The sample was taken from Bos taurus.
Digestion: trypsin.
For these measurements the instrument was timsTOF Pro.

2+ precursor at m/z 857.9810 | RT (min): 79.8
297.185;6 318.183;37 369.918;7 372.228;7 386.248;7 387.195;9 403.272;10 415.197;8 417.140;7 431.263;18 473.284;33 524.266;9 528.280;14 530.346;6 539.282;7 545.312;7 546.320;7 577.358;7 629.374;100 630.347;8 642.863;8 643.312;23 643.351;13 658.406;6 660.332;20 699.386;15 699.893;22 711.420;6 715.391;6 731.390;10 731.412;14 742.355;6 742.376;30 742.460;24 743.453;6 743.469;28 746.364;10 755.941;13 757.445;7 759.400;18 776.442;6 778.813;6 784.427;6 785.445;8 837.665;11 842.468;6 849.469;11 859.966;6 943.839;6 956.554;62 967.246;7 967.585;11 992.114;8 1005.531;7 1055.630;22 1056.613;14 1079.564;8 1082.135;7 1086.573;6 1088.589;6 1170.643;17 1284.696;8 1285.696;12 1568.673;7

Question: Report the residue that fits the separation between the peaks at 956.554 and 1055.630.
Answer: Gap 99.076: valine (V), residue mass 99.068.

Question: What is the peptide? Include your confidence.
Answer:
1. FGLLNDVVDIGVNLAR - 0.99

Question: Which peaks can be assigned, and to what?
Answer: 629.374 y6 | 956.554 y9 | 318.183 b3 | 473.284 y4 | 742.376 b7-NH3 | 742.460 y7 | 643.312 b6-NH3 | 699.893 y13^2 iso1 | 1055.630 y10 | 660.332 b6 | 759.400 b7 | 431.263 b4 | 1170.643 y11 | 699.386 y13^2 | 528.280 b5-NH3 | 731.412 a7 | 755.941 y14^2 | 1285.696 y12 iso1 | 849.469 precursor-NH3^2 | 403.272 a4 | 1284.696 y12 | 545.312 b5 | 1086.573 b10

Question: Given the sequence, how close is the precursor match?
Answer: The calculated m/z is 857.9780, so the error is +3.5 ppm.

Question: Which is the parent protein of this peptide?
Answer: BPI fold containing family A, member 2B (BPIFA2B, F1N4C3), residues 179 to 194.